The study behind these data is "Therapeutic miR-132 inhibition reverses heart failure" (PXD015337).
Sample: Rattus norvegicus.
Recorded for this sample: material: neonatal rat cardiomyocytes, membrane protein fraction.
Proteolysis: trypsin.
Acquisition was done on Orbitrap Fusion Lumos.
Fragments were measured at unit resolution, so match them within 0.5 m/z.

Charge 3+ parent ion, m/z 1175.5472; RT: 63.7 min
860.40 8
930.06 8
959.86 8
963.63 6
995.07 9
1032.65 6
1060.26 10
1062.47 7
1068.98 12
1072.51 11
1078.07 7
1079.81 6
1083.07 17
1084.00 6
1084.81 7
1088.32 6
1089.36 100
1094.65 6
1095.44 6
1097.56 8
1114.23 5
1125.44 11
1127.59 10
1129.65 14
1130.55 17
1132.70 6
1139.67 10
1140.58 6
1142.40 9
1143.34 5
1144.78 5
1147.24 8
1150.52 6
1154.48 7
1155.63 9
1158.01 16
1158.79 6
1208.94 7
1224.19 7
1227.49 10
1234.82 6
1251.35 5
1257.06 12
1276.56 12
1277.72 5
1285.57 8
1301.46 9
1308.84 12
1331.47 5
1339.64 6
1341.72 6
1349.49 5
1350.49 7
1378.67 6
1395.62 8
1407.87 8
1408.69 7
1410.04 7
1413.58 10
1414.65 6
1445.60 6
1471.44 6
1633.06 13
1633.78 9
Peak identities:
m/z 860.40: y8
m/z 1072.51: y10
m/z 1125.44: b20++
m/z 1129.65: y11
m/z 1227.49: y22++ or b22++
m/z 1276.56: y12
m/z 1277.72: y12 13C
m/z 1339.64: b12
m/z 1378.67: b13-H2O
m/z 1413.58: y25++
m/z 1633.06: y30++
Peptide call: LFPGGLDQKDMHGDSEYNIMFGPDIC(cam)GPGTKK, 90%
PTMs: carbamidomethylation on C26 | Formula: C154H234N40O49S3 | Theoretical neutral mass: 3523.6210 Da | Share of listed intensity explained: 17% | Bonds covered: 7 of 31 | Species: Rattus norvegicus